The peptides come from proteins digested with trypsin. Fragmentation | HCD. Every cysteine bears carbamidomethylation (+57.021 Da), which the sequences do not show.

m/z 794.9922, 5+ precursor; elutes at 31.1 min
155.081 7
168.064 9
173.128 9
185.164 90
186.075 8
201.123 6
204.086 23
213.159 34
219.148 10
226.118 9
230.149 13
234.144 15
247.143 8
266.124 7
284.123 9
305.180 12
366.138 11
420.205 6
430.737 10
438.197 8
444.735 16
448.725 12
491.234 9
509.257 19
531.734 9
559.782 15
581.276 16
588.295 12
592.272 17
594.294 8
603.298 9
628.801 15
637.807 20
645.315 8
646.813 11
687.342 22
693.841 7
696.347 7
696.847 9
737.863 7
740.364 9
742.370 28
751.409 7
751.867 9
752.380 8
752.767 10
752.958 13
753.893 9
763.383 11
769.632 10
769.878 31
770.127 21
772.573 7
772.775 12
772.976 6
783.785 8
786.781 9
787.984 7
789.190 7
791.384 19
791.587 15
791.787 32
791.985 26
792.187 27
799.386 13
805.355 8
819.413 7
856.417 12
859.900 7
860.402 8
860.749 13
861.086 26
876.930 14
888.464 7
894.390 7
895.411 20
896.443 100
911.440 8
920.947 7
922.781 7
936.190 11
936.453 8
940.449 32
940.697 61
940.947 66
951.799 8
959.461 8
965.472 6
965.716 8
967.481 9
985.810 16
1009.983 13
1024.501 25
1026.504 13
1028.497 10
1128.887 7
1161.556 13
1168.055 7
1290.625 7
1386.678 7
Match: LVSNHSLHETSSVFVDSLTKATCAPQHGAPGPGPADASK
Assignment confidence: confident
Next best: n/a
Chemical formula: C170H268N50O58S; Calculated mass: 3969.9279 Da; Intensity explained: 65%; Bonds covered: 27 of 38; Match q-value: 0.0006; Measured neutral mass: 3969.925 Da
Ions assigned:
y10: 896.443
a2: 185.164
b2: 213.159
p-NH3(5+)+i: 791.787
b14(2+): 769.878
y8: 742.370
p-NH3(5+)+3i: 792.187
p-NH3(5+)+2i: 791.985
y26(3+)+i: 861.086
y12: 1024.501
b13-H2O(2+): 687.342
y19(2+): 895.411
b12-H2O(2+): 637.807
b9(2+): 509.257
p-H2O(5+): 791.384
b8(2+): 444.735
y13(2+): 581.276
b10(2+): 559.782
p-NH3(5+): 791.587
y2: 234.144
b16(2+): 876.930
y9: 799.386
y13: 1161.556
int(TK): 230.149
y21(2+): 1009.983
y26(3+): 860.749
y3: 305.180
y6: 588.295
y10(2+): 448.725
b12(2+): 646.813
int(VF-CO): 219.148
y31(3+): 1028.497
y11: 967.481
int(PAD): 284.123
int(PQHGA): 491.234
int(PQ): 226.118
y23(3+): 740.364
b13(2+)+i: 696.847
int(SL-CO): 173.128
b11(2+): 603.298
y29(3+): 951.799
int(VF): 247.143
y20(2+): 959.461
y18(2+)+i: 860.402
y7: 645.315
b17-H2O(2+): 911.440
int(PGPAD): 438.197
b11-H2O(2+): 594.294
y15(2+): 693.841
y15: 1386.678
int(PG): 155.081
b8: 888.464
b15(2+): 819.413
int(QH): 266.124
y28(3+): 922.781
b7: 751.409
y26(2+): 1290.625
y18(2+): 859.900
b13(2+): 696.347
int(SL): 201.123
y4: 420.205